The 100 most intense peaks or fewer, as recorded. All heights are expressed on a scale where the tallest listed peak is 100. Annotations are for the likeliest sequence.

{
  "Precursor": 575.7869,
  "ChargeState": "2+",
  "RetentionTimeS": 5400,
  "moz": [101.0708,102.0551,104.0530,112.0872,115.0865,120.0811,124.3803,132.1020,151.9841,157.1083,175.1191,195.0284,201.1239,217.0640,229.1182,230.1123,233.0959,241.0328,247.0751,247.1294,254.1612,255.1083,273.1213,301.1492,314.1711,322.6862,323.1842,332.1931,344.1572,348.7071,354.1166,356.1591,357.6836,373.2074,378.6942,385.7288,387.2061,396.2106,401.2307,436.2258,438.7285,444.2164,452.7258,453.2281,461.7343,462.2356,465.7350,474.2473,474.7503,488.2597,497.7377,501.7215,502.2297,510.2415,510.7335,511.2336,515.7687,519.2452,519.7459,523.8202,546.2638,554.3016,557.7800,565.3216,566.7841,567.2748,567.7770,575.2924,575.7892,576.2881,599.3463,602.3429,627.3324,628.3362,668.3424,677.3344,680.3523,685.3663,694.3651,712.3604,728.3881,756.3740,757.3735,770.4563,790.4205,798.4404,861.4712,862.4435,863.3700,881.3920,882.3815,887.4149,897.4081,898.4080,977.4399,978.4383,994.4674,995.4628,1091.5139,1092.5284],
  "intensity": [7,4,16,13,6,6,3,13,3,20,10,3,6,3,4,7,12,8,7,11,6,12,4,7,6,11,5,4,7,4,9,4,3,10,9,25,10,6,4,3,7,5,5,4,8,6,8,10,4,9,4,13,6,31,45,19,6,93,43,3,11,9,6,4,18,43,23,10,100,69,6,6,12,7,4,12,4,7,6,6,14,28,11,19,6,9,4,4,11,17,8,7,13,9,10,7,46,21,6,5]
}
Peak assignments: 132.10 y1 +L, 247.13 y2 +D, 897.41 y7, 994.47 y8 +P, 497.74 y8(2+), 254.16 b2 +RP, 401.23 b3 +F, 488.26 b4 +S, 322.69 b5(2+) +R, 387.21 b6(2+) +E, 452.73 b7(2+) +M, 510.24 b8(2+) +D, 229.12 y2-H2O, 977.44 y8-NH3, 627.33 b5-NH3, 314.17 b5-NH3(2+), 756.37 b6-NH3, 378.69 b6-NH3(2+), 887.41 b7-NH3, 444.22 b7-NH3(2+), 501.72 b8-NH3(2+), 566.78 parent-H2O(2+), 567.27 parent-NH3(2+), 575.79 parent(2+), 102.06 immonium E, 104.05 immonium M, 112.09 immonium R-NH3, 120.08 immonium F, 453.23 b7(2+) M+1, 567.78 parent-NH3(2+) M+1, 576.29 parent(2+) M+1, 628.34 b5-NH3 M+1, 757.37 b6-NH3 M+1, 898.41 y7 M+1, 978.44 y8-NH3 M+1, 995.46 y8 M+1
Putative IDs:
- RPFSREMDL - almost certain
Calculated monoisotopic mass: 1149.5601 Da
Matched intensity: 48%
Cleavages seen: 8 of 8
Protein: Receptor-type tyrosine-protein kinase FLT3 (FLT3, P36888)
Protein positions: 973-981
Species: Homo sapiens
Neutral mass: 1149.559 Da
Residues whose order the peaks leave open: none

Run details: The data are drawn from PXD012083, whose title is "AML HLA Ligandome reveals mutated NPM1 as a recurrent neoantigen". Biological source: Homo sapiens. Conditions of this sample: material: peripheral blood mononuclear cells; clinical group: acute myeloid leukemia; extract: HLA-bound peptides (immunoprecipitation). The peptides were measured without protease digestion. Ion dissociation was performed by HCD.